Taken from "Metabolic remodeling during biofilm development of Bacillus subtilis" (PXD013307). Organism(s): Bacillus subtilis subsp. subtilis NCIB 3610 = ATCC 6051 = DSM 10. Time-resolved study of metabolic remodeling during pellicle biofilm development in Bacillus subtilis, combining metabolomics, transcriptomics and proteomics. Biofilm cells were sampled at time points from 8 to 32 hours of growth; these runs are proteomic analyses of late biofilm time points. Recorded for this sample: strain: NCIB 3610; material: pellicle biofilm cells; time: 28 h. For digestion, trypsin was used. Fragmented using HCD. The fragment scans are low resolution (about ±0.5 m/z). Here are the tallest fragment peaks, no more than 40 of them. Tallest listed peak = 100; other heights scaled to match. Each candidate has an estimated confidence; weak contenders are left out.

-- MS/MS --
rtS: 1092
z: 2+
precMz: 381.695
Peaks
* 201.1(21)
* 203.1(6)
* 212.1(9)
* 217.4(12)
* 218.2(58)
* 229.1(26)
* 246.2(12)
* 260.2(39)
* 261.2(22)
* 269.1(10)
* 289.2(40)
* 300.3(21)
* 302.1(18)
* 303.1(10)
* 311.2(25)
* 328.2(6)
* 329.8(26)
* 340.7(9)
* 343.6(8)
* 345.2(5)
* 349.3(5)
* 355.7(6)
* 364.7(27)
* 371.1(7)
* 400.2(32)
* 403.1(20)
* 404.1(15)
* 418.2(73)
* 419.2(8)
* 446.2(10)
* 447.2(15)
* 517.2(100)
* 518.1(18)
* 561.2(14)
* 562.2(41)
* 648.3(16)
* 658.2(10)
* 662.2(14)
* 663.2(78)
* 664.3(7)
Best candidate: NMVEAAK
Confidence: 98%
Mods: none
Theoretical neutral mass: 761.3742 Da
Explained intensity: 40%
Cleavages seen: 4 of 6
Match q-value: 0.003
From protein: 5-methyltetrahydropteroyltriglutamate--homocysteine methyltransferase (metE, P80877)
Observed mass: 761.375 Da
Peak assignments: y3 289.2; y4 418.2; y5 517.2; y6 648.3; b2 246.2; b3 345.2; b2-NH3 229.1; b3-NH3 328.2; y2 or a2 218.2; y4 13C 419.2; y5 13C 518.1